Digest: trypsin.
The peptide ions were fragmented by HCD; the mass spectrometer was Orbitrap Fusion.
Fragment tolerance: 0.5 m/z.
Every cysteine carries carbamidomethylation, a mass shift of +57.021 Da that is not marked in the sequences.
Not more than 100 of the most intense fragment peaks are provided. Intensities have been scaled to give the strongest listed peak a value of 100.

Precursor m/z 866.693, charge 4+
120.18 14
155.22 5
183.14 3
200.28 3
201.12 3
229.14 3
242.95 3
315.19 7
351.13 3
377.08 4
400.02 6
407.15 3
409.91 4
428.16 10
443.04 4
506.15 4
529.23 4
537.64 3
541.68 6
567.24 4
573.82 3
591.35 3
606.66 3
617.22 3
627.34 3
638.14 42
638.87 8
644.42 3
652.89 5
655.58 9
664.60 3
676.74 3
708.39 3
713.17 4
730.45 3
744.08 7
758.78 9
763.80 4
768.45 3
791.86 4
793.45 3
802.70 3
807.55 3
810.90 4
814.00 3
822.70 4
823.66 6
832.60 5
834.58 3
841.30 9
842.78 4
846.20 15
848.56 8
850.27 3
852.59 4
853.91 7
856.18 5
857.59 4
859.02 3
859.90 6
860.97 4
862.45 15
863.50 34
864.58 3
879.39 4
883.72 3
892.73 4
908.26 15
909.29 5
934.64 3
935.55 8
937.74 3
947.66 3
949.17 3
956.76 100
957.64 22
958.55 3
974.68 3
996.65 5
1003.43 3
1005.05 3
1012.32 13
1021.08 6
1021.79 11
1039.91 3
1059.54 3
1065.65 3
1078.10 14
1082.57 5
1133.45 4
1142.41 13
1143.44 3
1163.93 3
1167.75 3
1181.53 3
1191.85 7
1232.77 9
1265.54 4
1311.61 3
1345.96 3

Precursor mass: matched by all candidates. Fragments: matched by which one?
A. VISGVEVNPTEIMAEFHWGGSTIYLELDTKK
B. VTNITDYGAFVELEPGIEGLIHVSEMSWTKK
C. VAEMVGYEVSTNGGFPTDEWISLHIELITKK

(B)

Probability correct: 0.98
Assigned peaks:
956.76 → y17^2
638.14 → y17^3
862.45 → precursor-H2O^4
908.26 → y16^2
120.18 → immonium F
1012.32 → y18-H2O^2
1142.41 → y20^2
428.16 → b4
758.78 → y13^2
1232.77 → y10
935.55 → b9
1191.85 → y21^2
315.19 → b3
1021.08 → y18^2
1082.57 → b10
996.65 → y8
529.23 → b5
1181.53 → b11
183.14 → b2-H2O
644.42 → b6
807.55 → b7